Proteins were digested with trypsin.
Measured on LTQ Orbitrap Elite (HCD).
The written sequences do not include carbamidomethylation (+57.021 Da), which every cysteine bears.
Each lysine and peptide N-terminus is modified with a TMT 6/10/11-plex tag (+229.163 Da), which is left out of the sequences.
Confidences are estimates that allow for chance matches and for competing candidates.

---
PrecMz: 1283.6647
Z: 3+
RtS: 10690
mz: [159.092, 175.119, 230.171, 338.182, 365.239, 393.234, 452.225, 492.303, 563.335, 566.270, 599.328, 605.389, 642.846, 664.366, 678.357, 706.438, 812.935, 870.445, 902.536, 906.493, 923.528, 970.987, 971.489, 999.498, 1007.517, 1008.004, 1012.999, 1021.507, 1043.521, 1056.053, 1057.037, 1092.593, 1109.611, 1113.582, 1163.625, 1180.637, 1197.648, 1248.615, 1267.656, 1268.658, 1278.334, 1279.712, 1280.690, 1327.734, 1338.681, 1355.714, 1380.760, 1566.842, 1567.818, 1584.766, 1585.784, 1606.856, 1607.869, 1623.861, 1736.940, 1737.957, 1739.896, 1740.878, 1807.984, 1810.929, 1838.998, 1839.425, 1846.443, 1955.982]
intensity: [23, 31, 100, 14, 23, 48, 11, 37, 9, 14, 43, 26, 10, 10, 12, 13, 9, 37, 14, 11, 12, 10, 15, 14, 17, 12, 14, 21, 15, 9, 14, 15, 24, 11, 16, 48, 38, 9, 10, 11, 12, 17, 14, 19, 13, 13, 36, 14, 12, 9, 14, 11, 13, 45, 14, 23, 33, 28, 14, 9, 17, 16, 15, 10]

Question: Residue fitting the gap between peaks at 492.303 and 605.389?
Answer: Taking the difference yields 113.086, in agreement with leucine or isoleucine (L/I), residue mass 113.084.

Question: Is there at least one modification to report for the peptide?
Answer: No modifications to list.

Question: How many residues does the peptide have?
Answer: Its length is 31 residues.

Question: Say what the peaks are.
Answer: {"y1 +R": 175.119, "y2 +Y": 338.182, "y3 +N": 452.225, "y4 +N": 566.270, "y5 +K": 923.528, "y6 +W": 1109.611, "y7 +A": 1180.637, "y8 +V": 1279.712, "y9 +T": 1380.760, "y10 +W": 1566.842, "y11 +G": 1623.861, "y12 +L": 1736.940, "y13 +A": 1807.984, "b1 +Y": 393.234, "b2 +V": 492.303, "b3 +L": 605.389, "b4 +T": 706.438, "b8": 1197.648, "b8(2+)": 599.328, "b9(2+) +S": 642.846, "b10 +A": 1355.714, "b10(2+)": 678.357, "b13(2+) +PAT": 812.935, "b14 +D": 1739.896, "b14(2+)": 870.445, "b17(2+) +GSG": 970.987, "b18(2+) +T": 1021.507, "b19(2+) +A": 1057.037, "b20(2+) +L": 1113.582, "y5-NH3": 906.493, "y6-NH3": 1092.593, "y7-NH3": 1163.625, "b6-NH3": 902.536, "b9-NH3": 1267.656, "b10-NH3": 1338.681, "b13-H2O": 1606.856, "b18-NH3(2+)": 1012.999, "a1": 365.239, "imm W": 159.092, "cleaved tag": 230.171, "b17(2+) 13C": 971.489, "b9-NH3 13C": 1268.658, "b13-H2O 13C": 1607.869, "y12 13C": 1737.957}

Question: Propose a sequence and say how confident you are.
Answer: YVLTGRYDSAPATDGSGTALGWTVAWKNNYR (0.99)

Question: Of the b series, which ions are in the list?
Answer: b1, b2, b3, b4, b8, b9, b10, b13, b14, b17, b18, b19 and b20.